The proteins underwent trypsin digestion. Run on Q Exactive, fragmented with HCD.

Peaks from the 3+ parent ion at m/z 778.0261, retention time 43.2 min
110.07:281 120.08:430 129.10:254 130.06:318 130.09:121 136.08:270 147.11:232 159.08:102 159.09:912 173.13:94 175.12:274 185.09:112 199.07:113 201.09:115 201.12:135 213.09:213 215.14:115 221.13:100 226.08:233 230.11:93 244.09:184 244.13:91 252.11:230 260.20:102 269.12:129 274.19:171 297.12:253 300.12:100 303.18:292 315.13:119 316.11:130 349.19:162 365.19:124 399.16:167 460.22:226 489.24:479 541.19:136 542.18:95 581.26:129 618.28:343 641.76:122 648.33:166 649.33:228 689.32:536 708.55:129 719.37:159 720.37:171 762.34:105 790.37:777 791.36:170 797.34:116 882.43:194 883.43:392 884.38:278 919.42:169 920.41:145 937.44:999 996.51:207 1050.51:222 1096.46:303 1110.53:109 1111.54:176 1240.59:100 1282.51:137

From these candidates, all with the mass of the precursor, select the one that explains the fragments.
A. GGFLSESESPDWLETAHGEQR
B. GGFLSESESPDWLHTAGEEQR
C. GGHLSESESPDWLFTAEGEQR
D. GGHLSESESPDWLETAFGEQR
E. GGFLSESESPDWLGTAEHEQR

C fits best.

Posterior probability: 90%
Fragment annotation: 110.07 immonium H, 120.08 immonium F, 159.09 immonium W, 173.13 int(LS-CO), 175.12 y1, 185.09 int(SP), 201.09 int(AE), 201.12 int(LS), 213.09 int(PD), 252.11 b3, 297.12 int(GEQ-H2O), 300.12 int(SPD), 303.18 y2, 315.13 int(GEQ), 316.11 int(EGE), 365.19 b4, 399.16 int(PDW), 460.22 y8-H2O^2+, 489.24 y4, 581.26 b6, 618.28 y5, 641.76 b12^2+, 689.32 y6, 790.37 y7, 797.34 b8, 884.38 b9, 919.42 y8-H2O, 920.41 y8-NH3, 937.44 y8, 1050.51 y9, 1096.46 b11, 1282.51 b12